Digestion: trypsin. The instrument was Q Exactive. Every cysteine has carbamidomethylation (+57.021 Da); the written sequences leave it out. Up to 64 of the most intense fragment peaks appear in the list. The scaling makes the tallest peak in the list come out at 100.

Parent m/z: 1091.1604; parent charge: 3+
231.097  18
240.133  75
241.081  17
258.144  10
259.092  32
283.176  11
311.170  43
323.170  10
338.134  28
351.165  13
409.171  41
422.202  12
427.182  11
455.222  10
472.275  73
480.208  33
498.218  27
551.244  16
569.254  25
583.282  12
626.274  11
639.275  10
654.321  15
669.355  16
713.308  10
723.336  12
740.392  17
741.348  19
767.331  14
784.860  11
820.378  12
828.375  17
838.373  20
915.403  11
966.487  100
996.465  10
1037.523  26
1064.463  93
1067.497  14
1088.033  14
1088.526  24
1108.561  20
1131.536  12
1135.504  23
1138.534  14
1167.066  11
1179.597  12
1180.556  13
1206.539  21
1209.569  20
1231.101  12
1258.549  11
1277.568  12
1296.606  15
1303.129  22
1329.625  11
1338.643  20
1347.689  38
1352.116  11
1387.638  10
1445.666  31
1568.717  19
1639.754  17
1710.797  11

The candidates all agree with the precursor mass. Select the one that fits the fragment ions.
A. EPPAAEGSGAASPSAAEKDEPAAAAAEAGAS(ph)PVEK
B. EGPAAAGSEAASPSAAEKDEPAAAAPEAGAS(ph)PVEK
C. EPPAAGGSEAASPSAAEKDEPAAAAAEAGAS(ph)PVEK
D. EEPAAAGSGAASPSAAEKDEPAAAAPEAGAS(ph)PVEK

Result: D, EEPAAAGSGAASPSAAEKDEPAAAAPEAGAS(ph)PVEK.

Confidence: 99%
Fragment assignments:
ion	m/z
y10-98	966.487
y10	1064.463
int. PAA	240.133
y4	472.275
int. PAAA	311.170
b4-18	409.171
y15-98	1347.689
b5-18	480.208
b2	259.092
y15	1445.666
b3-18	338.134
b5	498.218
y11-98	1037.523
b6	569.254
y23-98^2+ iso1	1088.526
y11	1135.504
y29-98^2+	1303.129
y12	1206.539
y8	838.373
y12-98	1108.561
y30-98^2+	1338.643
a2	231.097
y8-98	740.392
b2-18	241.081
y7-98	669.355
b6-18	551.244
y7	767.331
y23-98^2+	1088.033
y13-98	1179.597
y15^2+	723.336
y27-98^2+	1231.101
y13	1277.568
y24-98^2+	1131.536
b7	626.274
y29^2+	1352.116
y25-98^2+	1167.066
b4	427.182
y30^2+	1387.638
b8	713.308
int. PAAAGS	455.222
y5	639.275
y2-18	258.144